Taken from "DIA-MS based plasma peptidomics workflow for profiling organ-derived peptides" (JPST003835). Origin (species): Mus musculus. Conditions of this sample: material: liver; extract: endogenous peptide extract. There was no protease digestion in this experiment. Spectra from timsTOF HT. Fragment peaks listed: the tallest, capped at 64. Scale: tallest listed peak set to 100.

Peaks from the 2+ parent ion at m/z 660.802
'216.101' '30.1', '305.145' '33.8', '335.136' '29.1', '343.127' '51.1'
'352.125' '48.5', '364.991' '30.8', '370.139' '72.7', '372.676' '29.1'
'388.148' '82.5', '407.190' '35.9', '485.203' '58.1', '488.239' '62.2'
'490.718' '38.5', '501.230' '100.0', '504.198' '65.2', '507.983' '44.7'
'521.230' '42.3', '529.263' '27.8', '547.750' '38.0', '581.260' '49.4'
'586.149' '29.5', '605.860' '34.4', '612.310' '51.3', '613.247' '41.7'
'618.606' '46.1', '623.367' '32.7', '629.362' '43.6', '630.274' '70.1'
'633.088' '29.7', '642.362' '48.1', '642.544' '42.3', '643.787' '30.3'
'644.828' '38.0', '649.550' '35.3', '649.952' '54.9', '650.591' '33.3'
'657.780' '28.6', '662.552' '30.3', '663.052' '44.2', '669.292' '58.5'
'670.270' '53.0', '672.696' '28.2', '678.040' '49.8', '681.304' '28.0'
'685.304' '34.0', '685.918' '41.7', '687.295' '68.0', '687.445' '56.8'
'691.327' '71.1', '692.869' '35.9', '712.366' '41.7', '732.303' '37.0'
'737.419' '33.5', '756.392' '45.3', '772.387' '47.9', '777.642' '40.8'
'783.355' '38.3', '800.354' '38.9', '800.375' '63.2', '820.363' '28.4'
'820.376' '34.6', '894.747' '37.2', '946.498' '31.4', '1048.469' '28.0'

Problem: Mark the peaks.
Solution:
- y3 +TNA, 305.145
- y5 +DT, 521.230
- y7 +GI, 691.327
- y8 +E, 820.363
- y10 +DI, 1048.469
- b4, 388.148
- b5 +I, 501.230
- b6 +E, 630.274
- b7 +G, 687.295
- b8 +I, 800.375
- y5-NH3, 504.198
- b4-H2O, 370.139
- b6-NH3, 613.247
- b7-H2O, 669.292
- b7-NH3, 670.270
- b8-NH3, 783.355
- a8, 772.387

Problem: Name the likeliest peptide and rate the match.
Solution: GNTDIEGIDTTNA
Estimated probability: 99%